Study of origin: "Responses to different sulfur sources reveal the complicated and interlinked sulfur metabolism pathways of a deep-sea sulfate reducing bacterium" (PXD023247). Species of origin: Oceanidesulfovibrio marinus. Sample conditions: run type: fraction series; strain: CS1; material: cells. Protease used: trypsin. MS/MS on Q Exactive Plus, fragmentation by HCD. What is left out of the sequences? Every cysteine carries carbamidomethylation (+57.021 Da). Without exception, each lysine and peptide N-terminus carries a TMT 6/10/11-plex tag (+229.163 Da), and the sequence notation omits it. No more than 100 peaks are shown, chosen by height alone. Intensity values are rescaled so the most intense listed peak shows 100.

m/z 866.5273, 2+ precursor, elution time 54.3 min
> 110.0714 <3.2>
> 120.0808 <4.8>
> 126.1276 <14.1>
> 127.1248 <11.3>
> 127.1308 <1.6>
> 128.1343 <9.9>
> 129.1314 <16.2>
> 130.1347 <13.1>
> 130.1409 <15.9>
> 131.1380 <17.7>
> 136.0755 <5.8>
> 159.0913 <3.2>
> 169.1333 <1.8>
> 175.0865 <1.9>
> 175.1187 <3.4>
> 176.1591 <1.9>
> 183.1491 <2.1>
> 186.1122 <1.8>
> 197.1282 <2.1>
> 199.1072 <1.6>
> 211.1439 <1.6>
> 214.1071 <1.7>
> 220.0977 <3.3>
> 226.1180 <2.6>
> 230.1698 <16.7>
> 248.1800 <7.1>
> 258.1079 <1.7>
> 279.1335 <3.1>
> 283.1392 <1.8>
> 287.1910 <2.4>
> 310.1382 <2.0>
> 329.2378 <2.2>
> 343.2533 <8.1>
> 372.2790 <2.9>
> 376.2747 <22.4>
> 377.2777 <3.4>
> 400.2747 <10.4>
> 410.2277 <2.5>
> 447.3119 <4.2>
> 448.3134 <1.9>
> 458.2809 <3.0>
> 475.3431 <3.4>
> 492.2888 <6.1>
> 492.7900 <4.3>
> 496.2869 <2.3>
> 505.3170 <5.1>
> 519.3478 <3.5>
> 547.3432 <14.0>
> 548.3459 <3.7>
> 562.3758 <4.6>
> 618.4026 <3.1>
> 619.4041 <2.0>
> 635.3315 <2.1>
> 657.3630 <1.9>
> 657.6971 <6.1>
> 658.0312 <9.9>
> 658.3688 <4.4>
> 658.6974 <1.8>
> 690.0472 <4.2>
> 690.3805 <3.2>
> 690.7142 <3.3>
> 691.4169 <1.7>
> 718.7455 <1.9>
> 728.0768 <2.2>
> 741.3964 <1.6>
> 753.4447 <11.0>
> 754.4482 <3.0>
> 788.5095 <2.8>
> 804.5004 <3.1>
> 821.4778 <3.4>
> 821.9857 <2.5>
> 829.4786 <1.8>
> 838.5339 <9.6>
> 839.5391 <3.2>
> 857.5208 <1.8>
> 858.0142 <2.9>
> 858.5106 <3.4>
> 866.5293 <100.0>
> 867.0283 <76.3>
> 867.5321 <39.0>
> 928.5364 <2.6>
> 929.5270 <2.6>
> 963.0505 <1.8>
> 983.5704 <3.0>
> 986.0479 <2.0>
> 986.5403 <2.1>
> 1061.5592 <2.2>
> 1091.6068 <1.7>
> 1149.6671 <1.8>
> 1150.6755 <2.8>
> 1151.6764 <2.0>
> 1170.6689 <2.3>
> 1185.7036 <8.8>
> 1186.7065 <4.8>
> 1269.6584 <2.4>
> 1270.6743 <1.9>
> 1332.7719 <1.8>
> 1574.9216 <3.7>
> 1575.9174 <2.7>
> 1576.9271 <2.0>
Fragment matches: 376.27 (y1), 131.14 (tag reporter), 230.17 (tag ion), 129.13 (tag reporter), 130.14 (tag reporter), 126.13 (tag reporter), 547.34 (b3), 130.13 (tag reporter), 127.12 (tag reporter), 400.27 (b2), 128.13 (tag reporter), 1185.70 (y9), 120.08 (imm(F)), 1186.71 (y9 iso1), 562.38 (y3), 658.37 (y10-NH3 2+), 548.35 (b3 iso1), 519.35 (a3), 377.28 (y1 iso1), 475.34 (y2), 858.51 (precursor-NH3 2+ iso1), 804.50 (y5), 858.01 (precursor-NH3 2+), 372.28 (a2), 928.54 (b7), 287.19 (b1), 1170.67 (b9), 829.48 (b6), 857.52 (precursor-H2O 2+), 1332.77 (y10), 283.14 (int PAN), 691.42 (y4), 127.13 (tag reporter)
Proposed peptides:
* GLFPANVLESVK (prob. 0.99)
PTMs: only the fixed ones
Elemental formula: C75[13C]8H136N16[15N]2O21
Theoretical neutral mass: 1731.0337 Da
Precursor mass error: +3.7 ppm
Share of listed intensity explained: 36%
Bond coverage: 9 of 11
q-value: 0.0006
Precursor neutral mass: 1731.040 Da